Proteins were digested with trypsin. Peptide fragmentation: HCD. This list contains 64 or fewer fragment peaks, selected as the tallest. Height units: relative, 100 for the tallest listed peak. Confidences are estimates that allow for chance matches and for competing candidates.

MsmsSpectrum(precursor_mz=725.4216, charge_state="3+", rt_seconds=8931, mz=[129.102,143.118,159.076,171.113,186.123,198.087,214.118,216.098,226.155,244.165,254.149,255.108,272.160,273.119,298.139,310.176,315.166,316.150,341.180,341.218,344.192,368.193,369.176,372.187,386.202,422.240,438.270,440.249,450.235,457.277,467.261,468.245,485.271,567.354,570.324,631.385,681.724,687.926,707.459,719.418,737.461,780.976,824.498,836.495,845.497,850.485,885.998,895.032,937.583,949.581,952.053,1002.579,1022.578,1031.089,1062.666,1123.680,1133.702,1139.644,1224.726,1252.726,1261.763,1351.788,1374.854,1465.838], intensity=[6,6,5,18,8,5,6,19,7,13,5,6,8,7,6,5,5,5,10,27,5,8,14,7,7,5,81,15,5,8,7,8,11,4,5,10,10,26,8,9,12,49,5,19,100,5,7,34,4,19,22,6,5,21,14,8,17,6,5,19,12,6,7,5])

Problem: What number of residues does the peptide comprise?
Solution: The peptide has 20 residues.

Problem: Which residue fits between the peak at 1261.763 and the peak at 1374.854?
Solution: The residue matching the gap of 113.091 is leucine or isoleucine (L/I), residue mass 113.084.

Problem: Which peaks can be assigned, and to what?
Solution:
  244.165 y2
  341.218 y3
  438.270 y4
  707.459 y6
  836.495 y7
  949.581 y8
  1062.666 y9
  1133.702 y10
  567.354 y10^2
  1261.763 y11
  631.385 y11^2
  1374.854 y12
  687.926 y12^2
  737.461 y13^2
  780.976 y14^2
  845.497 y15^2
  895.032 y16^2
  952.053 y17^2
  1002.579 y18^2
  1031.089 y19^2
  171.113 b2
  272.160 b3
  386.202 b4
  485.271 b5
  129.102 y1-H2O
  226.155 y2-H2O
  1022.578 y19-NH3^2
  254.149 b3-H2O
  368.193 b4-H2O
  369.176 b4-NH3
  467.261 b5-H2O
  468.245 b5-NH3
  143.118 a2
  457.277 a5
  719.418 precursor-H2O^3
  159.076 GT internal
  186.123 NV-CO internal
  198.087 TN-H2O internal
  214.118 NV internal
  216.098 TN internal
  255.108 GTN-H2O internal
  273.119 GTN internal
  298.139 VES-H2O internal
  315.166 TNV internal
  316.150 VES internal
  372.187 GTNV internal

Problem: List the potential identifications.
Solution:
* LGTNVESVLQAIIERIPPPK (prob. 99%)

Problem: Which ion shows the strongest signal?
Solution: That peak, m/z 845.497, is y15^2: the last 15 residues (ESVLQAIIERIPPPK), charge 2+.

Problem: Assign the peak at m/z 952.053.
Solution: That's y17^2 at m/z 952.053, in other words the last 17 residues (NVESVLQAIIERIPPPK), charge 2+.

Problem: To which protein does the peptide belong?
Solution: Translation factor GUF1, mitochondrial (GUF1, Q8N442), residues 228 to 247.

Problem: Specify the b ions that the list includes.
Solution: b2, b3, b4 and b5.